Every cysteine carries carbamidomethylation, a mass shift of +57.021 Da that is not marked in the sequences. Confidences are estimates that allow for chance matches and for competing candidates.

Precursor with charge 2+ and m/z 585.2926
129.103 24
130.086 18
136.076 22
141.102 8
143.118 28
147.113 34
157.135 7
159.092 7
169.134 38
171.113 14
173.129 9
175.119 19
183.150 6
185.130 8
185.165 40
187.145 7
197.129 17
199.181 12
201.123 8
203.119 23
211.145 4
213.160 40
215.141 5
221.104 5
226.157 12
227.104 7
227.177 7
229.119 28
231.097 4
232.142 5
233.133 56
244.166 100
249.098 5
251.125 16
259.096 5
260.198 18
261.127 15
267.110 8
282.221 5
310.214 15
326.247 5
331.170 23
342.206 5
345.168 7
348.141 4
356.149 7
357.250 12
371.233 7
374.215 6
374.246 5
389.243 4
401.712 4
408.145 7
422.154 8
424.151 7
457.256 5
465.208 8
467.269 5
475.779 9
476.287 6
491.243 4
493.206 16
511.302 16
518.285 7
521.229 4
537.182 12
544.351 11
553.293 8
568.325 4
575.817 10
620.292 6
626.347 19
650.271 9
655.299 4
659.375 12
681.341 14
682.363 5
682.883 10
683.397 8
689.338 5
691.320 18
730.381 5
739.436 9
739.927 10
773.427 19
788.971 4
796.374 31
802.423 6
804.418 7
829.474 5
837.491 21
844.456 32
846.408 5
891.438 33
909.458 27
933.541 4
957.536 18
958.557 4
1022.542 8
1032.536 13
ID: M(+15.99)LIDYEEIK (prob. 99%)
Modifications: oxidation on M1
Elemental formula: C52H84N10O18S
Bonds covered: 8 of 8
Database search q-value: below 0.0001
Neutral mass: 1168.571 Da
Residues the ladder does not order: none
Assigned peaks:
147.113	y1 +K
260.198	y2 +I
389.243	y3 +E
518.285	y4 +E
681.341	y5 +Y
796.374	y6 +D
909.458	y7 +I
1022.542	y8 +L
261.127	b2 +M(+15.99)L
374.215	b3 +I
129.103	y1-H2O
130.086	y1-NH3
371.233	y3-H2O
197.129	b2-CH4SO
310.214	b3-CH4SO
233.133	a2
553.293	precursor-CH4SO++
422.154	YEE internal
521.229	IDYE internal
537.182	DYEE internal
136.076	immonium Y

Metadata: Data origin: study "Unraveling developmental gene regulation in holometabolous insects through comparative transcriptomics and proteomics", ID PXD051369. The sample analysed here came from Bombyx mori. Sample details: material: whole animal; time: pupa, day 3 post-pupation; stage: pupa. Protein cleavage by trypsin. Fragmentation was carried out by HCD, with Orbitrap Exploris 480 as the instrument.